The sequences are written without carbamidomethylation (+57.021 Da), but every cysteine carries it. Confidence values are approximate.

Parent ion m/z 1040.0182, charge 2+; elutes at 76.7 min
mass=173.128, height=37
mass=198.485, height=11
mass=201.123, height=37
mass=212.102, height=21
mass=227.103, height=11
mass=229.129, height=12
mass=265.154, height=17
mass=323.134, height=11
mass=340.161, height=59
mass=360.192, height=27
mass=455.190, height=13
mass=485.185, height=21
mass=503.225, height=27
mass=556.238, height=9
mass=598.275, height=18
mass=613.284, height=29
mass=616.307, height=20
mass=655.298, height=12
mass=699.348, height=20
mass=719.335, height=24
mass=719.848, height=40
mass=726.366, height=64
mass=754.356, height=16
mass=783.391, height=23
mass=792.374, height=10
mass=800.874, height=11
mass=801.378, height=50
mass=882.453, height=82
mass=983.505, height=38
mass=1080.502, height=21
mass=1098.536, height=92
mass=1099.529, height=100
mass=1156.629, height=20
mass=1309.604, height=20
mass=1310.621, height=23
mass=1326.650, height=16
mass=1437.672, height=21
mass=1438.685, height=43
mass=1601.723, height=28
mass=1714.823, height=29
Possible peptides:
1. KPEEEIGVTDPNQYITVF	almost certain, 99%
Theoretical neutral mass: 2078.0208 Da; Precursor mass error: +0.5 ppm; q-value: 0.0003; Protein match: ubiquitinyl hydrolase 1 (SMACR_02643, A0A8S9A397); Location: 1046-1063; Organism: Sordaria macrospora; Precursor neutral mass: 2078.022 Da
Annotated peaks:
  1098.536 b10+
  882.453 b8+
  726.366 b6+
  340.161 int(PNQ)
  983.505 b9+
  613.284 b5+
  503.225 int(PNQY)
  719.335 b13++
  783.391 b7+
  1080.502 b10-H2O+
  485.185 int(PEEE)
  1437.672 b13+
  1309.604 b12+
  616.307 int(PNQYI)
  265.154 y2+
  455.190 int(DPNQ)
  800.874 b14++
  792.374 b14-NH3++

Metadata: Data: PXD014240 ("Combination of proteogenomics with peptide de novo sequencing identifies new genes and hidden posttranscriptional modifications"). Organism of origin: Sordaria macrospora. Recorded for this sample: strain: R19027 (wild type); genotype: wild type; genome: PRJNA391581; material: mycelium; time: 7 days; medium: BMM liquid medium; method: trypsin digestion, pH 8. Digest: trypsin.